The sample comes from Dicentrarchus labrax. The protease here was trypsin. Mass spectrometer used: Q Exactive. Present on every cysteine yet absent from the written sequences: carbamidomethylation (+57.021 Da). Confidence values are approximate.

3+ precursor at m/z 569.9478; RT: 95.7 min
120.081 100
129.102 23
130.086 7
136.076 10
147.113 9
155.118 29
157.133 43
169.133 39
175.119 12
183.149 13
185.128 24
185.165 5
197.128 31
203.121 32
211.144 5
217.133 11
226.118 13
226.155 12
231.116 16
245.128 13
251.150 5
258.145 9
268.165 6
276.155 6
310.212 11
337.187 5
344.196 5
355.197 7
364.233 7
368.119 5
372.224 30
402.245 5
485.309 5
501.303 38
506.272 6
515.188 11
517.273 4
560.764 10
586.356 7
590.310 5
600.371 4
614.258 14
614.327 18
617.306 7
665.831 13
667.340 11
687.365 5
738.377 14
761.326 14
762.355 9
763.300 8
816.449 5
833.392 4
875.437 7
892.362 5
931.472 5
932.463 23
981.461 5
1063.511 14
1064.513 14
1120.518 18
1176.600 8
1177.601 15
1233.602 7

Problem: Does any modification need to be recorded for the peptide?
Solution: No modification to report.

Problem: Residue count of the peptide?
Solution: Peptide length = 15 residues.

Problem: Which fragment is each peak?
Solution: 175.119 -> y1 +R, 667.340 -> y5, 738.377 -> y6 +A, 875.437 -> y7 +H, 932.463 -> y8 +G, 1120.518 -> y10 +GM, 560.764 -> y10^2, 1233.602 -> y11 +L, 617.306 -> y11^2, 665.831 -> y12^2 +P, 231.116 -> b2 +VM, 203.121 -> a2, 268.165 -> PLG internal, 120.081 -> immonium F, 136.076 -> immonium Y

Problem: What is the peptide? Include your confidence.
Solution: VMFPLGMGHASEYIR (confidence 0.99)

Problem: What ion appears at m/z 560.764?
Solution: For m/z 560.764, the assignment is y10^2: the last 10 residues (GMGHASEYIR), charge 2+.

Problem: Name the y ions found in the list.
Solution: y1, y5, y6, y7, y8, y10, y11 and y12.

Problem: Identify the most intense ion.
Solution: The signal at m/z 120.081 is annotated immonium F: the immonium ion of phenylalanine.

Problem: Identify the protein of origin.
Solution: Ubiquinone biosynthesis monooxygenase COQ6, mitochondrial (COQ6, A0A8C4F4T4), residues 358 to 372.